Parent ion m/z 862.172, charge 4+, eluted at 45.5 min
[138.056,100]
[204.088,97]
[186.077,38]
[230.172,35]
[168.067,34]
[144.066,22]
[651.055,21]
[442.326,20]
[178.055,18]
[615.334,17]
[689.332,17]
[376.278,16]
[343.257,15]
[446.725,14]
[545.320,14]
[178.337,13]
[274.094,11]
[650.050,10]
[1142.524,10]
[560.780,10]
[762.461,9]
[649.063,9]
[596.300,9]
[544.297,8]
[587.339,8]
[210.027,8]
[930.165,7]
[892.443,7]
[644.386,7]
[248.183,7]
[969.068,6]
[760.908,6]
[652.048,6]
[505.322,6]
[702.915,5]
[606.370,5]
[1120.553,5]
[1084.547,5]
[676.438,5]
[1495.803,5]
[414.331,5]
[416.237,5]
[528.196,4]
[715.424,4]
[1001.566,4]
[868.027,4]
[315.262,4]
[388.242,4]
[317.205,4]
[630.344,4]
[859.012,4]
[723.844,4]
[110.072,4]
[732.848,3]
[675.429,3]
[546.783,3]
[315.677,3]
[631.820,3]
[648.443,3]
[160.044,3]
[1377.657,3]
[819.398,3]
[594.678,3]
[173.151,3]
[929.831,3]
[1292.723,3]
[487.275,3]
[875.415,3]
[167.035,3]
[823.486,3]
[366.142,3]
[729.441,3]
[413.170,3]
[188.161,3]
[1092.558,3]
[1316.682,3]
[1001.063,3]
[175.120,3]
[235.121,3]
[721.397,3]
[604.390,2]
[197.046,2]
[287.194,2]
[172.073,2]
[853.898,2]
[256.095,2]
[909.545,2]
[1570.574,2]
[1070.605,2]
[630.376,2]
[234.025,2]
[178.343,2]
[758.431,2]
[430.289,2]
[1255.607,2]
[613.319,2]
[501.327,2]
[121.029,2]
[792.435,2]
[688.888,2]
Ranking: no confident match
Neutral mass: 3444.659 Da

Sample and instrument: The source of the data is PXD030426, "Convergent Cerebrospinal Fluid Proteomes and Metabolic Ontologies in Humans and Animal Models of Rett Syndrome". Species listed for the study: Homo sapiens and Rattus norvegicus. For digestion, trypsin was used. MS/MS on Orbitrap Fusion Lumos, fragmentation by HCD.